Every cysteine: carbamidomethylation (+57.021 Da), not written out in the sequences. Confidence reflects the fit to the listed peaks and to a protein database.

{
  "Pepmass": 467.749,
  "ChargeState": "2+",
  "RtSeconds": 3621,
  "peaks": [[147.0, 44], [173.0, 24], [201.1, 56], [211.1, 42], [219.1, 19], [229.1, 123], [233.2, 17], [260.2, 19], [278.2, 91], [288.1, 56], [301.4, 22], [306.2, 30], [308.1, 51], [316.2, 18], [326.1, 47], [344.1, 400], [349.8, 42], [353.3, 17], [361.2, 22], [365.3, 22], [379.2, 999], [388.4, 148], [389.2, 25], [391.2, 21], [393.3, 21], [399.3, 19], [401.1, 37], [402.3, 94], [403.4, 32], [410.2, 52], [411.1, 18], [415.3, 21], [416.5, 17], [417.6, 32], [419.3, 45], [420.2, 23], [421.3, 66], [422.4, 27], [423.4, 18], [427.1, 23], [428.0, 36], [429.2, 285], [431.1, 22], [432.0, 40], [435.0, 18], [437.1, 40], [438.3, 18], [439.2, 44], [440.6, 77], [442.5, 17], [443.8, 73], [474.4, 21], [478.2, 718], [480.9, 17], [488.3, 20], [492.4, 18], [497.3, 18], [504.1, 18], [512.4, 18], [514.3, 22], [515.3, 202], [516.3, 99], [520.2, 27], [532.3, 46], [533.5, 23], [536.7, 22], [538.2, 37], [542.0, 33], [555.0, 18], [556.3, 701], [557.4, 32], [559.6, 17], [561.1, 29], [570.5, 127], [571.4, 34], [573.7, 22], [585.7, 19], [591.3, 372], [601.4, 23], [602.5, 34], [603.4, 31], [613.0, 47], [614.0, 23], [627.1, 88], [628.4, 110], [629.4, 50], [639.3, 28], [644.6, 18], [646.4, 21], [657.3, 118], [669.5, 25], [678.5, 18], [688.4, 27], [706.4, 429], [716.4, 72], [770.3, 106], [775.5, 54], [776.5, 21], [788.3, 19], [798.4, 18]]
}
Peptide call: (fo)-SLDLVTMK, probability 0.70; or S(fo)LDLVTMK, probability 0.20
Interpreted peaks (best match): 379.2 = y3, 478.2 = y4, 556.3 = b5, 706.4 = y6, 344.1 = b3, 591.3 = y5, 429.2 = a4, 229.1 = b2, 657.3 = b6, 770.3 = b7-18, 278.2 = y2, 201.1 = a2, 326.1 = b3-18, 147.0 = y1, 439.2 = b4-18, 211.1 = b2-18, 538.2 = b5-18, 557.4 = b5 13C, 639.3 = b6-18, 688.4 = y6-18

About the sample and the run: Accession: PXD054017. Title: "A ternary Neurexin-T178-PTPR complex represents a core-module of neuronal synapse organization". The study covers Mus musculus and Rattus norvegicus. Sample conditions: material: brain membrane fraction; treatment: affinity purification with anti-TAFA2; method: Orbitrap Elite, CID top10. The peptides come from proteins digested with trypsin. The experiment used CID for fragmentation. The fragment scans are low resolution (about ±0.5 m/z).